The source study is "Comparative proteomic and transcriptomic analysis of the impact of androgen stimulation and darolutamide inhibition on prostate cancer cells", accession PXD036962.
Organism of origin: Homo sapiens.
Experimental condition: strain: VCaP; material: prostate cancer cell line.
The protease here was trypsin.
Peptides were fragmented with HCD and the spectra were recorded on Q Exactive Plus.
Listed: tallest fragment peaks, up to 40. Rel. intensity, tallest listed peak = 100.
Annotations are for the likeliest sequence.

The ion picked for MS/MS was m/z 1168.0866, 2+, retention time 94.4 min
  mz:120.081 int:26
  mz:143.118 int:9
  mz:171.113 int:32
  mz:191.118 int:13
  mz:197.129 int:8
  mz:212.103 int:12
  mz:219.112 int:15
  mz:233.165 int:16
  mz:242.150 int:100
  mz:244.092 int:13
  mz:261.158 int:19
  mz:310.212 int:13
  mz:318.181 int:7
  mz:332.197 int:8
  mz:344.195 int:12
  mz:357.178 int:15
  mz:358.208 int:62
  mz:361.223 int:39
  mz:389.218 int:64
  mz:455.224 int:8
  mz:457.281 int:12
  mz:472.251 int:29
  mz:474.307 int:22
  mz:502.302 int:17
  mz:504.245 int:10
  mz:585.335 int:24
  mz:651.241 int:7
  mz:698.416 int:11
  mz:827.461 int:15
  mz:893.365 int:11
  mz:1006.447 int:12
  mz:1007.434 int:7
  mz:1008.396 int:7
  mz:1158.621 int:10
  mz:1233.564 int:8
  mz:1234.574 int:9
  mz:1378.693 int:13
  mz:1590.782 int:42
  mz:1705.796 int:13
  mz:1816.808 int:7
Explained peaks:
261.158 → y2 +NK
358.208 → y3 +P
472.251 → y4 +N
585.335 → y5 +L
698.416 → y6 +I
827.461 → y7 +E
1158.621 → y9 +W(diox)I
1378.693 → y11 +GY
1590.782 → y13 +PD
1705.796 → y14 +D
171.113 → b2 +GL
242.150 → b3 +A
389.218 → b4 +F
502.302 → b5 +I
455.224 → y4-NH3
143.118 → a2
361.223 → a4
474.307 → a5
191.118 → int(AF-CO)
212.103 → int(NP)
219.112 → int(AF)
244.092 → int(QD)
332.197 → int(LAF)
357.178 → int(IQD)
504.245 → int(FIQD)
651.241 → int(PDGYW(diox))
120.081 → immonium F
Assignment: GLAFIQDPDGYW(diox)IEILNPNK
ID confidence: fairly confident
Modifications: dioxidation on W12; Mass error: +2.3 ppm; Matched intensity: 84%; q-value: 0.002; Observed mass: 2334.159 Da; Stretches of unproven order: G1-L2, P8-D9, G10-Y11, W12-I13, N19-K20